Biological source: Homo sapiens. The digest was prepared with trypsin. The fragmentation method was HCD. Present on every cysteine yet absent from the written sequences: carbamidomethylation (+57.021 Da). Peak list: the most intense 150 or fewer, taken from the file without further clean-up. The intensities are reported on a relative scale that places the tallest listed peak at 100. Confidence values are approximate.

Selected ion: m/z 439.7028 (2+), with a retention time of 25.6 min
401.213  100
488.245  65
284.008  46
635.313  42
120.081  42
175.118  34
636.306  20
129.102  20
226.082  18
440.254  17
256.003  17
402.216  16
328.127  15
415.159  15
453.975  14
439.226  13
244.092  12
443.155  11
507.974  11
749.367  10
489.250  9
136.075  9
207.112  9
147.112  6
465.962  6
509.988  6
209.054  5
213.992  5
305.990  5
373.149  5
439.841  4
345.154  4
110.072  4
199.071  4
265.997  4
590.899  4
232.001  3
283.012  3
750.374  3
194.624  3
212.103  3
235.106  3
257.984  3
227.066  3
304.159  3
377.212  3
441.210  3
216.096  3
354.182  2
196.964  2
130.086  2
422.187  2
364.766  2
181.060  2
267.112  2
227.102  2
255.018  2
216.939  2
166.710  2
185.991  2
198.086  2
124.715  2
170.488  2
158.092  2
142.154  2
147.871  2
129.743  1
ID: ENFSPER
Conf.: 0.98
Competing matches: none in contention
Theoretical neutral mass: 877.3930 Da
Precursor error: -2.2 ppm
Matched intensity: 53%
Taxon: Homo sapiens
Measured neutral mass: 877.391 Da
Residues whose order the peaks leave open: E1-N2
Fragment matches:
y1+	175.118
y2+	304.159
y3+	401.213
y4+	488.245
y5+	635.313
b2+	244.092
y1-NH3+	158.092
b2-H2O+	226.082
b2-NH3+	227.066
b3-H2O+	373.149
a2+	216.096
internal-FS-CO	207.112
internal-PE	227.102
internal-FS	235.106
imm. F	120.081
y3+ 13C	402.216
y4+ 13C	489.250